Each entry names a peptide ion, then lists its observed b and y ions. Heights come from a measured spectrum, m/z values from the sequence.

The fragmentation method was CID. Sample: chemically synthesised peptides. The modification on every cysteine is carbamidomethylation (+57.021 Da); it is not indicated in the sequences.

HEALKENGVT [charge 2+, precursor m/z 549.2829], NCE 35
mz 219.134 | int 1 | ann y_2
mz 267.109 | int 60 | ann b_2
mz 276.155 | int 1 | ann y_3
mz 290.166 | int 1 | ann b_5^2+
mz 338.146 | int 22 | ann b_3
mz 354.687 | int 10 | ann b_6^2+
mz 380.714 | int 1 | ann y_7^2+
mz 390.198 | int 1 | ann y_4
mz 411.709 | int 19 | ann b_7^2+
mz 440.220 | int 12 | ann b_8^2+
mz 451.230 | int 71 | ann b_4
mz 480.753 | int 52 | ann y_9^2+
mz 489.754 | int 100 | ann b_9^2+
mz 519.241 | int 4 | ann y_5
mz 579.325 | int 27 | ann b_5
mz 647.336 | int 16 | ann y_6
mz 708.367 | int 11 | ann b_6
mz 760.420 | int 20 | ann y_7
mz 822.410 | int 6 | ann b_7
mz 831.457 | int 96 | ann y_8
mz 879.432 | int 5 | ann b_8
mz 960.500 | int 37 | ann y_9
mz 978.500 | int 6 | ann b_9

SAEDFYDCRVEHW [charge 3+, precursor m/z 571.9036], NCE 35
mz 205.097 | int 14 | ann y_1
mz 236.103 | int 1 | ann y_3^2+
mz 288.119 | int 3 | ann b_3
mz 342.156 | int 1 | ann y_2
mz 363.688 | int 1 | ann y_5^2+
mz 403.146 | int 2 | ann b_4
mz 443.703 | int 16 | ann y_6^2+
mz 471.199 | int 2 | ann y_3
mz 501.217 | int 10 | ann y_7^2+
mz 550.214 | int 20 | ann b_5
mz 570.267 | int 1 | ann y_4
mz 582.748 | int 15 | ann y_8^2+
mz 622.256 | int 2 | ann b_10^2+
mz 656.282 | int 28 | ann y_9^2+
mz 713.796 | int 29 | ann y_10^2+
mz 726.368 | int 45 | ann y_5
mz 755.307 | int 100 | ann b_12^2+
mz 778.317 | int 66 | ann y_11^2+
mz 813.836 | int 4 | ann y_12^2+
mz 828.305 | int 3 | ann b_7
mz 886.399 | int 2 | ann y_6
mz 988.335 | int 1 | ann b_8
mz 1001.426 | int 1 | ann y_7

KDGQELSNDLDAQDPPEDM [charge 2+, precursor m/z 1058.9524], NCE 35
mz 394.128 | int 3 | ann y_3
mz 429.209 | int 2 | ann b_4
mz 491.181 | int 9 | ann y_4
mz 494.223 | int 2 | ann b_9^2+
mz 558.252 | int 3 | ann b_5
mz 588.233 | int 85 | ann y_5
mz 608.278 | int 4 | ann b_11^2+
mz 671.336 | int 8 | ann b_6
mz 703.260 | int 16 | ann y_6
mz 758.368 | int 4 | ann b_7
mz 765.339 | int 4 | ann b_14^2+
mz 831.319 | int 7 | ann y_7
mz 862.392 | int 2 | ann b_16^2+
mz 872.411 | int 9 | ann b_8
mz 902.356 | int 13 | ann y_8
mz 926.913 | int 10 | ann b_17^2+
mz 984.427 | int 35 | ann b_18^2+
mz 987.438 | int 13 | ann b_9
mz 1017.383 | int 23 | ann y_9
mz 1100.522 | int 10 | ann b_10
mz 1130.467 | int 4 | ann y_10
mz 1215.549 | int 15 | ann b_11
mz 1245.494 | int 3 | ann y_11
mz 1286.586 | int 10 | ann b_12
mz 1359.537 | int 3 | ann y_12
mz 1414.645 | int 25 | ann b_13
mz 1446.569 | int 9 | ann y_13
mz 1529.671 | int 100 | ann b_14
mz 1559.653 | int 3 | ann y_14
mz 1626.724 | int 4 | ann b_15
mz 1688.696 | int 1 | ann y_15
mz 1723.777 | int 1 | ann b_16
mz 1852.820 | int 1 | ann b_17

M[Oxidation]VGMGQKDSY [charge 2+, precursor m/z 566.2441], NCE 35
mz 182.081 | int 17 | ann y_1
mz 247.111 | int 39 | ann b_2
mz 269.113 | int 16 | ann y_2
mz 304.133 | int 27 | ann b_3
mz 349.161 | int 1 | ann y_6^2+
mz 374.678 | int 2 | ann b_7^2+
mz 384.140 | int 4 | ann y_3
mz 414.681 | int 2 | ann y_7^2+
mz 432.191 | int 12 | ann b_8^2+
mz 435.173 | int 25 | ann b_4
mz 475.707 | int 70 | ann b_9^2+
mz 492.194 | int 7 | ann b_5
mz 512.235 | int 36 | ann y_4
mz 620.253 | int 14 | ann b_6
mz 640.294 | int 7 | ann y_5
mz 697.315 | int 65 | ann y_6
mz 748.348 | int 11 | ann b_7
mz 828.356 | int 19 | ann y_7
mz 863.375 | int 28 | ann b_8
mz 885.377 | int 100 | ann y_8
mz 950.407 | int 39 | ann b_9
mz 984.445 | int 3 | ann y_9

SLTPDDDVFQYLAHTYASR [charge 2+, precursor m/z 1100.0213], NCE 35
mz 333.188 | int 3 | ann y_3
mz 496.251 | int 8 | ann y_4
mz 514.251 | int 3 | ann b_5
mz 541.275 | int 1 | ann y_9^2+
mz 597.299 | int 26 | ann y_5
mz 605.304 | int 1 | ann y_10^2+
mz 629.278 | int 2 | ann b_6
mz 678.838 | int 2 | ann y_11^2+
mz 734.358 | int 39 | ann y_6
mz 744.305 | int 5 | ann b_7
mz 785.886 | int 8 | ann y_13^2+
mz 801.875 | int 2 | ann b_14^2+
mz 805.395 | int 46 | ann y_7
mz 843.373 | int 16 | ann b_8
mz 843.400 | int 16 | ann y_14^2+
mz 852.399 | int 1 | ann b_15^2+
mz 900.913 | int 6 | ann y_15^2+
mz 918.479 | int 31 | ann y_8
mz 933.931 | int 1 | ann b_16^2+
mz 949.439 | int 100 | ann y_16^2+
mz 969.449 | int 2 | ann b_17^2+
mz 990.441 | int 2 | ann b_9
mz 999.963 | int 27 | ann y_17^2+
mz 1056.505 | int 7 | ann y_18^2+
mz 1081.542 | int 53 | ann y_9
mz 1118.500 | int 2 | ann b_10
mz 1209.601 | int 22 | ann y_10
mz 1281.563 | int 4 | ann b_11
mz 1356.670 | int 34 | ann y_11
mz 1394.647 | int 5 | ann b_12
mz 1455.738 | int 15 | ann y_12
mz 1570.765 | int 11 | ann y_13
mz 1602.743 | int 12 | ann b_14
mz 1685.792 | int 4 | ann y_14
mz 1703.791 | int 4 | ann b_15
mz 1800.819 | int 2 | ann y_15
mz 1866.854 | int 2 | ann b_16
mz 1897.871 | int 9 | ann y_16
mz 1937.892 | int 1 | ann b_17
mz 1998.919 | int 1 | ann y_17

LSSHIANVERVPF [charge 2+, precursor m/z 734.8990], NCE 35
mz 263.139 | int 42 | ann y_2
mz 288.155 | int 1 | ann b_3
mz 305.171 | int 1 | ann b_6^2+
mz 362.193 | int 6 | ann b_7^2+
mz 362.207 | int 6 | ann y_3
mz 425.214 | int 14 | ann b_4
mz 430.735 | int 2 | ann y_7^2+
mz 466.253 | int 9 | ann y_8^2+
mz 476.248 | int 1 | ann b_9^2+
mz 518.309 | int 17 | ann y_4
mz 538.298 | int 28 | ann b_5
mz 554.299 | int 58 | ann b_10^2+
mz 591.325 | int 18 | ann y_10^2+
mz 603.833 | int 99 | ann b_11^2+
mz 609.336 | int 13 | ann b_6
mz 634.841 | int 17 | ann y_11^2+
mz 647.351 | int 19 | ann y_5
mz 652.359 | int 35 | ann b_12^2+
mz 678.357 | int 7 | ann y_12^2+
mz 723.378 | int 12 | ann b_7
mz 746.420 | int 10 | ann y_6
mz 822.447 | int 14 | ann b_8
mz 860.462 | int 23 | ann y_7
mz 931.500 | int 66 | ann y_8
mz 951.489 | int 11 | ann b_9
mz 1044.584 | int 19 | ann y_9
mz 1107.591 | int 13 | ann b_10
mz 1181.643 | int 1 | ann y_10
mz 1206.659 | int 100 | ann b_11
mz 1268.675 | int 1 | ann y_11
mz 1303.712 | int 1 | ann b_12

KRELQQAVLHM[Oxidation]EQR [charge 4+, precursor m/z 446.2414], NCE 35
mz 138.753 | int 1 | ann b_3^3+
mz 143.105 | int 2 | ann b_2^2+
mz 152.092 | int 1 | ann y_2^2+
mz 175.119 | int 5 | ann y_1
mz 207.627 | int 1 | ann b_3^2+
mz 216.614 | int 1 | ann y_3^2+
mz 219.134 | int 1 | ann b_5^3+
mz 239.443 | int 21 | ann y_5^3+
mz 261.821 | int 1 | ann b_6^3+
mz 264.169 | int 15 | ann b_4^2+
mz 277.138 | int 1 | ann y_6^3+
mz 285.203 | int 3 | ann b_2
mz 285.500 | int 3 | ann b_7^3+
mz 290.131 | int 14 | ann y_4^2+
mz 303.178 | int 42 | ann y_2
mz 318.522 | int 3 | ann b_8^3+
mz 328.198 | int 15 | ann b_5^2+
mz 333.840 | int 2 | ann y_8^3+
mz 356.217 | int 1 | ann b_9^3+
mz 358.661 | int 28 | ann y_5^2+
mz 376.526 | int 4 | ann y_9^3+
mz 392.227 | int 30 | ann b_6^2+
mz 401.903 | int 61 | ann b_10^3+
mz 414.246 | int 11 | ann b_3
mz 415.203 | int 47 | ann y_6^2+
mz 419.212 | int 30 | ann y_10^3+
mz 427.746 | int 15 | ann b_7^2+
mz 432.220 | int 34 | ann y_3
mz 450.915 | int 5 | ann b_11^3+
mz 456.907 | int 4 | ann y_11^3+
mz 464.737 | int 28 | ann y_7^2+
mz 477.280 | int 18 | ann b_8^2+
mz 493.929 | int 40 | ann b_12^3+
mz 500.256 | int 100 | ann y_8^2+
mz 527.330 | int 16 | ann b_4
mz 533.822 | int 45 | ann b_9^2+
mz 536.616 | int 6 | ann b_13^3+
mz 551.955 | int 28 | ann y_13^3+
mz 564.285 | int 32 | ann y_9^2+
mz 579.255 | int 54 | ann y_4
mz 602.352 | int 42 | ann b_10^2+
mz 628.314 | int 4 | ann y_10^2+
mz 655.389 | int 7 | ann b_5
mz 675.869 | int 1 | ann b_11^2+
mz 684.856 | int 1 | ann y_11^2+
mz 716.314 | int 11 | ann y_5
mz 740.390 | int 2 | ann b_12^2+
mz 783.447 | int 1 | ann b_6
mz 804.420 | int 1 | ann b_13^2+
mz 827.428 | int 1 | ann y_13^2+
mz 829.398 | int 6 | ann y_6
mz 854.484 | int 1 | ann b_7
mz 928.467 | int 1 | ann y_7
mz 953.553 | int 1 | ann b_8
mz 999.504 | int 1 | ann y_8
mz 1066.637 | int 1 | ann b_9
mz 1127.563 | int 1 | ann y_9

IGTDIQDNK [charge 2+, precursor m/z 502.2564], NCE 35
mz 147.113 | int 3 | ann y_1
mz 171.113 | int 9 | ann b_2
mz 261.156 | int 100 | ann y_2
mz 272.160 | int 10 | ann b_3
mz 366.680 | int 2 | ann y_6^2+
mz 376.183 | int 31 | ann y_3
mz 387.187 | int 33 | ann b_4
mz 417.204 | int 24 | ann y_7^2+
mz 445.714 | int 6 | ann y_8^2+
mz 617.325 | int 33 | ann y_5
mz 628.330 | int 23 | ann b_6
mz 732.352 | int 32 | ann y_6
mz 743.357 | int 94 | ann b_7
mz 833.400 | int 58 | ann y_7
mz 857.400 | int 5 | ann b_8
mz 890.421 | int 59 | ann y_8

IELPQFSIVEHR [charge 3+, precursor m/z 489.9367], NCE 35
mz 156.593 | int 1 | ann y_2^2+
mz 175.119 | int 1 | ann y_1
mz 221.114 | int 1 | ann y_3^2+
mz 243.134 | int 16 | ann b_2
mz 270.648 | int 1 | ann y_4^2+
mz 312.178 | int 1 | ann y_2
mz 327.190 | int 1 | ann y_5^2+
mz 356.218 | int 4 | ann b_3
mz 370.706 | int 1 | ann y_6^2+
mz 441.220 | int 1 | ann y_3
mz 444.240 | int 1 | ann y_7^2+
mz 453.271 | int 1 | ann b_4
mz 508.270 | int 1 | ann y_8^2+
mz 540.289 | int 3 | ann y_4
mz 556.796 | int 44 | ann y_9^2+
mz 581.329 | int 1 | ann b_5
mz 613.338 | int 100 | ann y_10^2+
mz 647.346 | int 1 | ann b_11^2+
mz 653.373 | int 1 | ann y_5
mz 677.859 | int 20 | ann y_11^2+
mz 728.398 | int 1 | ann b_6
mz 740.405 | int 1 | ann y_6
mz 815.430 | int 1 | ann b_7
mz 887.473 | int 1 | ann y_7
mz 928.514 | int 1 | ann b_8
mz 1015.532 | int 1 | ann y_8
mz 1027.582 | int 1 | ann b_9
mz 1112.585 | int 1 | ann y_9
mz 1156.625 | int 1 | ann b_10